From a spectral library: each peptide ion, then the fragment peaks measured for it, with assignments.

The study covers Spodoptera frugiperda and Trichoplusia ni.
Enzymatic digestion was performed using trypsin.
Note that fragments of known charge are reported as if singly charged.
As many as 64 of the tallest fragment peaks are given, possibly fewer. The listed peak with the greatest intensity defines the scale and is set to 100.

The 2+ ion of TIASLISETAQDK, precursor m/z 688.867
> (110.072 1)
> (120.081 2)
> (129.102 4) "y1-H2O+"
> (130.087 2) "y1-NH3+"
> (136.076 3)
> (142.123 3)
> (143.118 3)
> (147.113 3) "y1+"
> (159.077 3) "int(AS)"
> (169.134 1)
> (173.129 2) "int(SL-CO)"
> (175.119 3)
> (185.129 1) "int(IA)"
> (187.144 100) "a2+"
> (197.128 2) "b2-H2O+"
> (199.180 2)
> (200.103 1) "int(AQ)"
> (201.123 3) "int(SL)"
> (215.139 38) "b2+"
> (217.082 2) "int(SE)"
> (244.093 2) "int(QD)"
> (254.150 11) "int(IAS-H2O)"
> (262.140 6) "y2+"
> (272.160 4) "int(IAS)"
> (283.201 2)
> (284.160 3)
> (286.176 8) "b3+"
> (288.203 3)
> (300.120 2) "int(SET-H2O)"
> (301.151 2) "int(TAQ)"
> (315.130 2) "int(AQD)"
> (318.129 3) "int(SET)"
> (337.187 4)
> (355.198 11) "b4-H2O+"
> (371.156 3)
> (372.189 4) "y3-H2O+"
> (373.171 5) "y3-NH3+"
> (373.210 4) "b4+"
> (379.234 2)
> (385.246 2) "int(IASL)"
> (389.167 2) "int(SETA)"
> (390.199 7) "y3+"
> (397.246 3)
> (416.177 2) "int(TAQD)"
> (440.286 1)
> (450.271 4)
> (458.297 2) "a5+"
> (461.236 10) "y4+"
> (468.282 5) "b5-H2O+"
> (484.238 1)
> (486.293 2) "b5+"
> (562.283 12) "y5+"
> (632.252 2)
> (673.315 2) "y6-H2O+"
> (691.326 5) "y6+"
> (715.376 1)
> (760.346 1) "y7-H2O+"
> (778.357 27) "y7+"
> (891.442 19) "y8+"
> (1004.526 6) "y9+"
> (1091.559 9) "y10+"
> (1144.580 3) "y11-H2O+"
> (1162.596 19) "y11+"
> (1375.746 8)
Reliability: 0.99

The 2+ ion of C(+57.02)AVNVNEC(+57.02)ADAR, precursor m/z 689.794
> (110.072 16)
> (113.071 14)
> (129.066 9)
> (129.102 32)
> (130.065 40)
> (130.086 15)
> (132.081 21)
> (133.043 26) "a1+"
> (136.076 15)
> (141.066 25)
> (145.076 26)
> (147.113 25)
> (159.092 15)
> (169.097 11)
> (175.119 46) "y1+"
> (183.055 46)
> (186.124 13)
> (187.055 12)
> (187.087 39)
> (198.087 17)
> (199.071 14)
> (204.080 97) "a2+"
> (210.087 9)
> (214.119 20)
> (216.098 11)
> (217.082 16)
> (218.150 26)
> (230.129 31)
> (232.075 100) "b2+"
> (240.134 16)
> (246.156 91) "y2+"
> (257.092 17)
> (258.124 19)
> (263.070 14)
> (271.173 11)
> (275.170 58)
> (288.203 21)
> (298.081 11)
> (299.139 11)
> (303.149 9) "a3+"
> (327.131 18)
> (328.205 12)
> (331.143 62) "b3+"
> (359.202 10)
> (386.240 83)
> (414.270 17)
> (445.186 10) "b4+"
> (572.305 19)
> (592.252 25) "y5+"
> (658.355 10)
> (687.332 13)
> (721.295 17) "y6+"
> (759.394 13)
> (816.371 12)
> (818.309 10) "y7-NH3+"
> (835.335 67) "y7+"
> (846.433 23)
> (933.462 28)
> (934.430 43)
> (944.428 19)
> (1013.448 30)
> (1031.422 10) "y9-NH3+"
> (1048.448 73) "y9+"
> (1147.518 40) "y10+"
Reliability: 0.99

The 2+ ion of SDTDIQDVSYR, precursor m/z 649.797
> (110.072 25)
> (115.051 9)
> (120.081 31)
> (129.102 31)
> (130.086 20)
> (131.082 6)
> (136.076 7) "immonium Y"
> (147.113 28)
> (155.118 12)
> (157.061 33)
> (158.092 8) "y1-NH3+"
> (166.061 8)
> (171.076 7)
> (175.072 32) "a2+"
> (175.119 35) "y1+"
> (189.087 8) "int(DT-CO)"
> (199.071 14) "int(DT-H2O)"
> (201.123 12)
> (203.066 81) "b2+"
> (217.082 30) "int(DT)"
> (219.116 13)
> (223.108 6)
> (225.098 4)
> (242.150 6) "int(IQ)"
> (244.093 8) "int(QD)"
> (251.106 7)
> (251.150 15)
> (253.093 8)
> (258.109 10)
> (286.103 16) "b3-H2O+"
> (294.181 24)
> (298.140 5)
> (304.114 15) "b3+"
> (314.098 10) "int(DTD-H2O)"
> (321.156 8) "y2-NH3+"
> (332.109 7) "int(DTD)"
> (332.193 5)
> (338.183 11) "y2+"
> (343.160 5) "int(QDV)"
> (357.176 10) "int(DIQ)"
> (366.195 4)
> (383.118 6)
> (401.129 25) "b4-H2O+"
> (405.218 5)
> (408.187 7) "y3-NH3+"
> (419.141 35) "b4+"
> (425.215 39) "y3+"
> (435.199 5)
> (504.232 7)
> (524.283 67) "y4+"
> (534.258 6)
> (551.283 4)
> (639.309 58) "y5+"
> (647.267 4)
> (746.335 5)
> (749.356 11) "y6-H2O+"
> (750.344 23) "y6-NH3+"
> (767.368 100) "y6+"
> (798.423 6)
> (880.451 44) "y7+"
> (995.479 31) "y8+"
> (1050.509 6)
> (1096.527 15) "y9+"
> (1232.614 4)
Reliability: 0.99

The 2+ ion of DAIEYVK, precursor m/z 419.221
> (110.072 14)
> (114.055 3)
> (118.065 6)
> (120.045 17)
> (120.081 21)
> (129.102 41) "y1-H2O+"
> (130.086 27) "y1-NH3+"
> (132.044 3)
> (136.076 40) "immonium Y"
> (141.066 19)
> (142.050 3)
> (143.118 5)
> (146.060 7)
> (147.113 56) "y1+"
> (157.076 3)
> (157.133 13)
> (158.092 3)
> (159.076 100) "a2+"
> (163.086 9)
> (169.133 28)
> (171.113 3)
> (173.128 4)
> (174.055 45)
> (174.066 4)
> (175.119 12)
> (183.055 7)
> (183.113 4)
> (185.071 30)
> (185.128 5)
> (186.123 6)
> (187.071 23) "b2+"
> (187.144 6)
> (197.128 3)
> (201.123 4)
> (204.134 17)
> (213.066 27)
> (215.139 10)
> (217.137 13)
> (221.128 3)
> (228.170 4) "y2-H2O+"
> (235.144 10)
> (237.122 4)
> (243.134 30)
> (244.165 8)
> (246.127 8)
> (246.181 27) "y2+"
> (249.159 4)
> (254.149 10)
> (265.118 16)
> (275.104 4)
> (275.170 17)
> (293.113 20)
> (312.178 4)
> (376.219 21)
> (406.197 21) "int(IEY)"
> (409.244 25) "y3+"
> (475.287 11)
> (517.280 16)
> (520.276 18) "y4-H2O+"
> (538.287 35) "y4+"
> (588.371 8)
> (645.392 11)
> (651.370 25) "y5+"
> (698.344 3)
Reliability: 0.99

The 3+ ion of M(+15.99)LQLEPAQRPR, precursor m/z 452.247
> (110.072 11)
> (112.087 4) "immonium R-NH3"
> (120.081 8)
> (124.112 5)
> (129.102 13)
> (130.032 4)
> (130.087 5)
> (133.061 4)
> (136.062 10)
> (136.076 10)
> (141.102 12) "int(PA-CO)"
> (147.113 8)
> (158.092 3) "y1-NH3+"
> (169.097 3) "int(PA)"
> (169.134 29)
> (171.149 4)
> (175.119 17) "y1+"
> (196.145 4)
> (197.129 14) "b2-CH4SO+"
> (201.124 3)
> (214.155 9) "int(LQ-CO)"
> (215.139 6)
> (217.137 3)
> (224.139 6)
> (225.123 5)
> (233.132 32) "a2+"
> (242.150 8) "int(LQ)"
> (244.166 8)
> (248.161 3)
> (249.160 5)
> (252.134 8)
> (261.126 4) "b2+"
> (267.116 4)
> (272.173 14) "y2+"
> (280.129 4)
> (297.156 4) "int(PAQ)"
> (319.111 3)
> (325.187 4) "b3-CH4SO+"
> (341.219 6)
> (365.219 3)
> (411.244 4) "y3-NH3+"
> (538.802 5) "y9-H2O++"
> (549.326 3)
> (568.321 6)
> (627.368 4) "y5+"
> (664.390 4)
> (682.400 4)
> (690.367 3)
> (707.396 33) "y6-NH3+"
> (724.421 100) "y6+"
> (835.453 15) "y7-H2O+"
> (836.442 4) "y7-NH3+"
> (853.465 13) "y7+"
> (966.549 20) "y8+"
> (976.531 7)
> (1059.571 3)
> (1076.589 5) "y9-H2O+"
> (1077.586 32) "y9-NH3+"
> (1094.608 18) "y9+"
> (1104.590 6)
> (1194.684 3)
> (1200.650 5)
> (1207.694 6) "y10+"
> (1217.675 34)
Reliability: 0.99